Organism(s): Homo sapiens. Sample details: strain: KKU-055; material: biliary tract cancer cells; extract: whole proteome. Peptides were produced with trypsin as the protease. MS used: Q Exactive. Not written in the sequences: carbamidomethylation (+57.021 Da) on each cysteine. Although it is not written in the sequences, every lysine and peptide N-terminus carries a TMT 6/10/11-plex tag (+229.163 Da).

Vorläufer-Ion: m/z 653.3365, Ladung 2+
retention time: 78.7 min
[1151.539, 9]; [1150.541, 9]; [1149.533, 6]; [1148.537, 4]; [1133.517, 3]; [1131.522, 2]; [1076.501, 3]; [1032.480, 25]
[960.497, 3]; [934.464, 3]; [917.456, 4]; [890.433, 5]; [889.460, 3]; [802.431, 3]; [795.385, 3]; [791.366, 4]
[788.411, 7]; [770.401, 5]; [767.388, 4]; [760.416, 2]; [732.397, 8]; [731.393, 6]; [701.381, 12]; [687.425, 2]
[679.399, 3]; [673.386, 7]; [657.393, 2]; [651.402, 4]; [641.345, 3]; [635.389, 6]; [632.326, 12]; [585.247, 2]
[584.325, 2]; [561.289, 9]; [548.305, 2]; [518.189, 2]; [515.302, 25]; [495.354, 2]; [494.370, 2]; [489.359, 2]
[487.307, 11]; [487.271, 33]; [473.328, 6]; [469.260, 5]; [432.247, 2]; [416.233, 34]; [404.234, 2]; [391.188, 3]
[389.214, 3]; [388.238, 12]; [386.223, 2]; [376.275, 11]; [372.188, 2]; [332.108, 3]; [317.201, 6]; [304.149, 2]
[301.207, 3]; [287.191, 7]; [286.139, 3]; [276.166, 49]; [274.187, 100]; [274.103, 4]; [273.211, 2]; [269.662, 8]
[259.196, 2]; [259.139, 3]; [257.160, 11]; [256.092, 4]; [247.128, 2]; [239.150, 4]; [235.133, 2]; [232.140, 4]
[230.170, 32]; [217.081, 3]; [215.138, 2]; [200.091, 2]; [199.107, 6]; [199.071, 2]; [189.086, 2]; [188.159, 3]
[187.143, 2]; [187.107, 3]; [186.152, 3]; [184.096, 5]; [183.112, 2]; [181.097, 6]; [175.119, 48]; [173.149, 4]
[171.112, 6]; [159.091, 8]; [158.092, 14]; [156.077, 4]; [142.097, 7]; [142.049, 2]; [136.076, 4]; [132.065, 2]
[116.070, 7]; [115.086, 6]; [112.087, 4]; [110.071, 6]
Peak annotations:
m/z 175.119: y1
m/z 274.187: y2
m/z 389.214: y3
m/z 791.366: y6
m/z 890.433: y7
m/z 287.191: b1
m/z 416.233: b2
m/z 515.302: b3
m/z 701.381: b4
m/z 788.411: b5
m/z 917.456: b6
m/z 1032.480: b7
m/z 158.092: y1-17
m/z 257.160: y2-17
m/z 372.188: y3-17
m/z 770.401: b5-18
m/z 259.196: a1
m/z 388.238: a2
m/z 487.307: a3
m/z 673.386: a4
m/z 760.416: a5
m/z 889.460: a6
m/z 189.086: int(SE-28)
m/z 199.071: int(SE-18)
m/z 217.081: int(SE)
m/z 332.108: int(SED)
m/z 518.189: int(WSED)
m/z 112.087: immonium R-17
m/z 159.091: immonium W
m/z 230.170: intact tag
Ranking:
1) GEVWSEDVR - 99%
Mods: only the fixed ones
Molecular formula: C54[13C]4H89N14[15N]O19
Precursor error: +1.6 ppm
Cleavages seen: 8 of 8
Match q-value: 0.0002
Protein: Mitochondrial intermediate peptidase (MIPEP, Q99797)
Residues: 410-418
Observed mass: 1304.658 Da
Residues whose order the peaks leave open: none